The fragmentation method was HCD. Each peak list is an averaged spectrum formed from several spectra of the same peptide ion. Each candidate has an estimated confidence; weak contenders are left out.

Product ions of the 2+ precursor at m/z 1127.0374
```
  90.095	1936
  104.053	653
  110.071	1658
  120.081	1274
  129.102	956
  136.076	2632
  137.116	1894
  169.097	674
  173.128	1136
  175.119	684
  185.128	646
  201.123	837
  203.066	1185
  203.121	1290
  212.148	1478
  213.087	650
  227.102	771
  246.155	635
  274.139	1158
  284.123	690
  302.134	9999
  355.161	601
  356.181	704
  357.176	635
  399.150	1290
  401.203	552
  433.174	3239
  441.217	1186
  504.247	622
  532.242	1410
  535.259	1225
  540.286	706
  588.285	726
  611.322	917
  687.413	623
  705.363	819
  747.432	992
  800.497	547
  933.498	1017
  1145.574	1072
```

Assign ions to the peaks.
- 212.148: y2
- 441.217: y4
- 540.286: y5
- 611.322: y6
- 747.432: y7
- 933.498: y9
- 1145.574: y11
- 203.066: b2
- 302.134: b3
- 433.174: b4
- 532.242: b5
- 137.116: y1-H2O
- 284.123: b3-H2O
- 274.139: a3
- 504.247: a5
- 213.087: internal-PD
- 399.150: internal-PDGE
- 535.259: internal-PDGEK[Label:13C(6)15N(2)]
- 104.053: imm(M)
- 120.081: imm(F)

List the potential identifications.
SDVMVVGFDGTPDGEK[Label:13C(6)15N(2)]AVNDGK[Label:13C(6)15N(2)]
Reliability: very high
Competing matches: none in contention

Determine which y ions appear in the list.
y2, y4, y5, y6, y7, y9 and y11.

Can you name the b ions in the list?
b2, b3, b4 and b5.

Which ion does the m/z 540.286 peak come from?
The identity of the m/z 540.286 peak is y5: the last 5 residues (VNDGK), charge 1+.